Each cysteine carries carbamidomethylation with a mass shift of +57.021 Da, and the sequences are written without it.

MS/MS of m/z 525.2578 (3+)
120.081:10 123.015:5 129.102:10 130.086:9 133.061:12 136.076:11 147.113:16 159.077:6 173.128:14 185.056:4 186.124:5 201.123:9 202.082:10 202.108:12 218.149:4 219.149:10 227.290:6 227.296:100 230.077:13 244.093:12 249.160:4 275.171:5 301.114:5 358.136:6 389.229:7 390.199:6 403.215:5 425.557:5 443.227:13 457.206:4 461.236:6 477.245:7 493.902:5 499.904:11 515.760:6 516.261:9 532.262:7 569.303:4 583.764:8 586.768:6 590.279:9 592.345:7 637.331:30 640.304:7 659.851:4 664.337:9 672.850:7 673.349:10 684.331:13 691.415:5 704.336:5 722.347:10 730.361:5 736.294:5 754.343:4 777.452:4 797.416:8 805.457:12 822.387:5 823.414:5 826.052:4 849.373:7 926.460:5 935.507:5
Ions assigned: y11(2+) 637.331, y1 147.113, b2 230.077, y6 684.331, a2 202.082, y12(2+)+i 673.349, y1-H2O 129.102, y1-NH3 130.086, y12-NH3(2+) 664.337, y7 797.416, y9(2+) 532.262, y12(2+) 672.850, PLHE internal 477.245, y8 926.460, b3 301.114, y13(2+) 730.361, y5 569.303
Ranking:
- NDAPLHEIN(+0.98)GDHLK - 98%
Modifications: deamidation on N9
Formula: C67H104N20O24
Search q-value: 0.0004
Organism: Homo sapiens

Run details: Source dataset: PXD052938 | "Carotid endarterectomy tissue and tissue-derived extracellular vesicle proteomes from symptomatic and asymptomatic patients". In terms of species, the sample is from Homo sapiens. Protease used: trypsin. The peptide ions were fragmented by HCD; the mass spectrometer was Orbitrap Exploris 480.